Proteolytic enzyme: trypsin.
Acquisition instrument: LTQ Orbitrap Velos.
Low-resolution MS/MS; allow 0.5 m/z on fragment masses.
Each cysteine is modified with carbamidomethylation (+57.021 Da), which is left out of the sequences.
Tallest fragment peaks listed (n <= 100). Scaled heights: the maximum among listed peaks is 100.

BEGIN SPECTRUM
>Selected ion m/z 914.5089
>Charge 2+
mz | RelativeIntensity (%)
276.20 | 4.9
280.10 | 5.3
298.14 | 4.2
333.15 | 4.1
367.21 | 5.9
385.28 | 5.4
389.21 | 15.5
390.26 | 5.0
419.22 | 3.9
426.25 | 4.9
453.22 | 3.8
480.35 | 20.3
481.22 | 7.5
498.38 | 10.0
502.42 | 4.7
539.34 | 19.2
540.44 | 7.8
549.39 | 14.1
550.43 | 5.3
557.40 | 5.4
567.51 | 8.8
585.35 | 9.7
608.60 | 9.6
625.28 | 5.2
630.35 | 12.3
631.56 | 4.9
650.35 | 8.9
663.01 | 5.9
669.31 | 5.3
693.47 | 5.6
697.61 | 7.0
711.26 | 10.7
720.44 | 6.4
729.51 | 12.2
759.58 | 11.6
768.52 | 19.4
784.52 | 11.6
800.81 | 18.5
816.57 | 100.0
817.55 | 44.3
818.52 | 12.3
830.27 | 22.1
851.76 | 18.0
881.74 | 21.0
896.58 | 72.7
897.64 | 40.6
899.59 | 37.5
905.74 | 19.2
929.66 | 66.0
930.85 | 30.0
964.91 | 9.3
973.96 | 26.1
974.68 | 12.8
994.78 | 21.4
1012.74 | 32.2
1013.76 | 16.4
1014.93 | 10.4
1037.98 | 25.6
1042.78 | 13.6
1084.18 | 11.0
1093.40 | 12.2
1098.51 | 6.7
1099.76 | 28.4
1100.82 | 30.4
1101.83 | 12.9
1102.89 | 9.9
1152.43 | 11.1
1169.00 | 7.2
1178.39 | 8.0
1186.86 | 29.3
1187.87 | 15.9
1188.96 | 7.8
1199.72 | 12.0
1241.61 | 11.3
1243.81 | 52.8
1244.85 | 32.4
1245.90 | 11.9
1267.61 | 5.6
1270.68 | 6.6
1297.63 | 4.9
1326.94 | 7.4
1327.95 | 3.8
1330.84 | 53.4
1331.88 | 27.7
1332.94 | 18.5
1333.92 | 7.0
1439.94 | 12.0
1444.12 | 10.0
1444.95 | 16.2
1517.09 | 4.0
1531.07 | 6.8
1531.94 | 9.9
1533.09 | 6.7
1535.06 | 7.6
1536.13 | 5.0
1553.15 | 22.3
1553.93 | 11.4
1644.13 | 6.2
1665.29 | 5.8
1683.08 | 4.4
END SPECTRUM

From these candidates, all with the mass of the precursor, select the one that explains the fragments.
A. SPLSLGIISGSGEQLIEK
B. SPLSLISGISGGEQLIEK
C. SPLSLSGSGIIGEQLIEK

(C)
Matched b and y fragment ions: 18 for A, 18 for B and 26 for C.

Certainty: 99%
Assignments: y2 276.20, b4-H2O 367.21, b4 385.28, y3 389.21, y3 M+1 390.26, b5-H2O 480.35, b5-H2O M+1 481.22, b5 498.38, y4 502.42, a6 557.40, b6-H2O 567.51, b6 585.35, y5 630.35, b8 729.51, y6 759.58, b9-H2O 768.52, y7 816.57, y7 M+1 817.55, b10 899.59, precursor-H2O^2+ 905.74, y8 929.66, y8 M+1 930.85, b11 1012.74, b11 M+1 1013.76, y9 1042.78, y10 1099.76, y11 1186.86, y11 M+1 1187.87, y12 1243.81, y12 M+1 1244.85, b14 1326.94, b14 M+1 1327.95, y13 1330.84, y13 M+1 1331.88, b15 1439.94, y15 1531.07, b16-H2O 1535.06, b16-H2O M+1 1536.13, y16 1644.13